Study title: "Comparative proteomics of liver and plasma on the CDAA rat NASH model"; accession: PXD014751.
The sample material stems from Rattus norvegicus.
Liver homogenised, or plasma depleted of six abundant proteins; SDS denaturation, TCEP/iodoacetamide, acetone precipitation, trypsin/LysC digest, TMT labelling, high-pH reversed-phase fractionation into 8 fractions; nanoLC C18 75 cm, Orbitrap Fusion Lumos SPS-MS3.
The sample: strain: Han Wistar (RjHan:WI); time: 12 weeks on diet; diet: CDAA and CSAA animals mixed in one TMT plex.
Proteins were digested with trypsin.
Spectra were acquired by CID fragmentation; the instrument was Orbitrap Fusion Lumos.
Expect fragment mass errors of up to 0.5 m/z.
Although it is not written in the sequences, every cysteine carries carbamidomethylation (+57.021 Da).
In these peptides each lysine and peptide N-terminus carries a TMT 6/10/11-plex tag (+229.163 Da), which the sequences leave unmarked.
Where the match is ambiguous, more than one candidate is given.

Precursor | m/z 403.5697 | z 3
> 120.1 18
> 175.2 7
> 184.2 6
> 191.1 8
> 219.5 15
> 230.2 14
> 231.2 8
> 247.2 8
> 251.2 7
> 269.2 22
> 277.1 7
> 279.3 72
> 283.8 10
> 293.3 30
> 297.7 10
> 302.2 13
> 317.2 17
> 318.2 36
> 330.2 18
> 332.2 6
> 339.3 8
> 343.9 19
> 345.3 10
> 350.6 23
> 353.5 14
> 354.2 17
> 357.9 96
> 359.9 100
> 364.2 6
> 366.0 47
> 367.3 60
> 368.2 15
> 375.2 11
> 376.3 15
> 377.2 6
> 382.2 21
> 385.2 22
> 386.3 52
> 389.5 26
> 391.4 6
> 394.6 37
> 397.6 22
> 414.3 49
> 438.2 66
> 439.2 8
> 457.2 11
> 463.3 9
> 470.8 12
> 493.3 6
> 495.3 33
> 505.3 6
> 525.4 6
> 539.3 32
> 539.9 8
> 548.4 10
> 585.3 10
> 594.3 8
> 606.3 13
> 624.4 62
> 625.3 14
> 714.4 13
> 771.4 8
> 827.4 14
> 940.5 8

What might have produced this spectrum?
HAFEIIHL
Confidence in the match: firm
Alternatives: n/a

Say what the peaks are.
359.9 b7^3 | 357.9 b4^2 | 438.2 b2 | 624.4 y5 | 367.3 b1 | 386.3 y6^2 | 414.3 b5^2 | 495.3 y4 | 539.3 b7^2 | 293.3 b3^2 | 269.2 y2 | 397.6 parent-H2O^3 | 382.2 y3 | 120.1 imm F | 368.2 b1 isotope | 625.3 y5 isotope | 827.4 b5 | 606.3 y5-H2O | 714.4 b4 | 470.8 b6^2 | 585.3 b3 | 339.3 a1 | 771.4 y6 | 439.2 b2 isotope | 940.5 b6 | 251.2 y2-H2O | 364.2 y3-H2O | 184.2 b1^2